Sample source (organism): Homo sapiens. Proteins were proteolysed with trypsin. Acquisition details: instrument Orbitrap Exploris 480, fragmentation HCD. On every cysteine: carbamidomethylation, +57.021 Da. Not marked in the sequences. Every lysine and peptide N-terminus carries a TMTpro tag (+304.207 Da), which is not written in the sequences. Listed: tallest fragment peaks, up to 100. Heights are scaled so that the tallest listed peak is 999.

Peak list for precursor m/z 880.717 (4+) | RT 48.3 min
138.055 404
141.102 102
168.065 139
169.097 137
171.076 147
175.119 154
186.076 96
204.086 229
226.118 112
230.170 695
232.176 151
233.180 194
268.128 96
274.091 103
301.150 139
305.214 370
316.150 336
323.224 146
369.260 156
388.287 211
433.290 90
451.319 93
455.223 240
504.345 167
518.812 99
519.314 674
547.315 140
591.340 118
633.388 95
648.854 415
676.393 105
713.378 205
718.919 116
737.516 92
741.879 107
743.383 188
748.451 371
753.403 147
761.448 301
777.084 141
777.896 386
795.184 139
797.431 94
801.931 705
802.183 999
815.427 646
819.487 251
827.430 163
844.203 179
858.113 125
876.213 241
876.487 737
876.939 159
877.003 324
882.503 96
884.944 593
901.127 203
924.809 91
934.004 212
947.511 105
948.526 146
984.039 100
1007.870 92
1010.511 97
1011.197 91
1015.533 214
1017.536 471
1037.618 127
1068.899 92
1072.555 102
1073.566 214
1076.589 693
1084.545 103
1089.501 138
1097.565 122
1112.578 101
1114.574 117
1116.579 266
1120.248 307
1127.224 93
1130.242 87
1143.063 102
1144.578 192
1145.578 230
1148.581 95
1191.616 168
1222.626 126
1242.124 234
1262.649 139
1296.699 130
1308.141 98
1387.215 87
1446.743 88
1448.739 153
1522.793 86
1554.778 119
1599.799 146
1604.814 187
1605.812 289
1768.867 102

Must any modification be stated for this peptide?
None.

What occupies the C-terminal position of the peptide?
Glutamate (E).

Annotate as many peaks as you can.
{"int PA-28": 141.102, "int PA": 169.097, "cleaved tag": 305.214, "y3": 316.150, "b1^2": 369.260, "b3^2": 433.290, "int KA": 504.345, "b5^2": 519.314, "b7^2": 591.340, "int EAK": 633.388, "b8^2": 648.854, "int DGKA": 676.393, "b9^2": 713.378, "b1": 737.516, "y4": 748.451, "b14^3": 753.403, "b15^3": 777.084, "b10^2": 777.896, "b16^3": 815.427, "y5": 819.487, "b11^2": 827.430, "b18^3": 858.113, "p-18^4": 876.213, "y12^2": 876.487, "b12^2": 884.944, "b19^3": 901.127, "b20^3": 924.809, "y13^2": 934.004, "y6": 948.526, "b5": 1037.618, "b21^3": 1068.899, "y8": 1076.589, "y16^2": 1112.578, "y9": 1191.616, "b16^2": 1222.626, "y19^2": 1242.124, "y10": 1262.649, "b8": 1296.699, "b10": 1554.778, "b12": 1768.867}

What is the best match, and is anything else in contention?
KGAGDGSDEEVDGKADGAEAKPAE (99%)

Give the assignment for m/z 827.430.
The peak at m/z 827.430 comes from b11^2, that is, the first 11 residues (KGAGDGSDEEV), charge 2+.